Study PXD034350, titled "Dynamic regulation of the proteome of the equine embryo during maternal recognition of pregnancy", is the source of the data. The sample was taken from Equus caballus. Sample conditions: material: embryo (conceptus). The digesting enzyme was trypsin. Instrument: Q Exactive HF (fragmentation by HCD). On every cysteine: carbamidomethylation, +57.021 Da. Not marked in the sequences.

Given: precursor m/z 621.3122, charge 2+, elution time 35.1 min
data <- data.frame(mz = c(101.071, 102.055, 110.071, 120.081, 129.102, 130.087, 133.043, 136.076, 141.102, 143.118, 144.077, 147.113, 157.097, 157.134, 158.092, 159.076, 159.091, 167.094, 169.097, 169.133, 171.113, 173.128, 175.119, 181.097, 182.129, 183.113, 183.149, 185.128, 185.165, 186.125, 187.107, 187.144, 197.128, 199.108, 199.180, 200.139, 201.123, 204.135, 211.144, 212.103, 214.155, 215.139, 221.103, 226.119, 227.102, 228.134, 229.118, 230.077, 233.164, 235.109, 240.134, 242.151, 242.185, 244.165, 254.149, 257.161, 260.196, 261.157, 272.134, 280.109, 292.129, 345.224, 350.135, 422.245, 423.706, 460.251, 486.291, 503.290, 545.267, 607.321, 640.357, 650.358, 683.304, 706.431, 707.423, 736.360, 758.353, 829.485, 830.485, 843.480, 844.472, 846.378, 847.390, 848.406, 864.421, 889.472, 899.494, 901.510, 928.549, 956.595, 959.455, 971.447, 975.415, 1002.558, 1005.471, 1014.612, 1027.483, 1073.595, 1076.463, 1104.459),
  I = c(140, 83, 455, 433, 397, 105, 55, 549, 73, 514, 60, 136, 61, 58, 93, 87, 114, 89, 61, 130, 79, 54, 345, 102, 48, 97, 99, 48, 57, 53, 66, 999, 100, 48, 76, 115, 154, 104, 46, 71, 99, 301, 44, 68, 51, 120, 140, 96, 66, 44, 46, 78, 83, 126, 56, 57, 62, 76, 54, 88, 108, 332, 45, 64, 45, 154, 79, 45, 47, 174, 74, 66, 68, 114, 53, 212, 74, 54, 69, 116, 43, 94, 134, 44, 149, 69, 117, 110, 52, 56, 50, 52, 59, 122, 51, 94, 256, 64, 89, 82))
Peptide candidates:
1) TLYQEFN[+0.9840]GLR | almost certain, 99%
PTMs: deamidation on N7 | Elemental formula: C56H84N14O18 | Calculated monoisotopic mass: 1240.6088 Da | Mass error: +0.8 ppm | Share of listed intensity explained: 38% | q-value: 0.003 | Precursor neutral mass: 1240.610 Da | Order taken from the database: T1-L2, G8-L9
Interpreted peaks:
101.071 immonium Q
102.055 immonium E
120.081 immonium F
136.076 immonium Y
158.092 y1-NH3+
175.119 y1+
187.144 a2+
197.128 b2-H2O+
215.139 b2+
345.224 y3+
423.706 y7-H2O++
460.251 y4+
607.321 y5+
736.360 y6+
847.390 y7-NH3+
864.421 y7+
1027.483 y8+